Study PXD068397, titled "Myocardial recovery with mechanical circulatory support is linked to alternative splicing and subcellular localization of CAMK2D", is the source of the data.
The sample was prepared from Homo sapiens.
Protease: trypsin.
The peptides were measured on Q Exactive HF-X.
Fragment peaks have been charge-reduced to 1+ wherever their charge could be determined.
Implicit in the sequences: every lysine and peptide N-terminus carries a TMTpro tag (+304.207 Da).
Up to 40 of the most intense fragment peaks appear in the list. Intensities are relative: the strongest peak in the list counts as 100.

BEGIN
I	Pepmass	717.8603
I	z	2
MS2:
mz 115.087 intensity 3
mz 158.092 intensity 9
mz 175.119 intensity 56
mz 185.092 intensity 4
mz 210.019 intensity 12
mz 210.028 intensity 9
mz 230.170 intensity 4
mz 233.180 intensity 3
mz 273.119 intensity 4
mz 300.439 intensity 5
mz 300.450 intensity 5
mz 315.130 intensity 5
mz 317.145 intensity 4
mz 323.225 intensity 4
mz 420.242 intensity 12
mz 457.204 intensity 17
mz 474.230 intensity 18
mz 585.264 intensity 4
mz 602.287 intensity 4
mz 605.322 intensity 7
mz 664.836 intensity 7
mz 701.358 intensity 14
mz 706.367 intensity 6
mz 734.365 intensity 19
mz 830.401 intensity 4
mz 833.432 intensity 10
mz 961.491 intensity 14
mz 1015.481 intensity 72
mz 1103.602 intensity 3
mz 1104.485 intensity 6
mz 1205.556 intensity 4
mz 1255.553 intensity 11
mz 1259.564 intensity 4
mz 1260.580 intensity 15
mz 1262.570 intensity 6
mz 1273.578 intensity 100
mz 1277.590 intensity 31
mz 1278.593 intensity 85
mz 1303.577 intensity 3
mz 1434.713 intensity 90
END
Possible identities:
  DGQEVQPSDR, 0.99
PTMs: only the fixed ones
Formula: C52[13C]7H96N16[15N]2O23
Precursor mass error: -0.8 ppm
Intensity explained: 53%
Bonds covered: 6 of 9
Taxon: Homo sapiens
Stretches of unproven order: G2-Q3, P7-D9
Fragment annotation: precursor 1434.713, y9 1015.481, y1 175.119, b4 734.365, y4 474.230, y4-NH3 457.204, y6 701.358, b6 961.491, b1 420.242, b5 833.432, y1-NH3 158.092, b3 605.322, a4 706.367, GQE internal 315.130, y7 830.401, y5 602.287, y2-NH3 273.119, y5-NH3 585.264, PS internal 185.092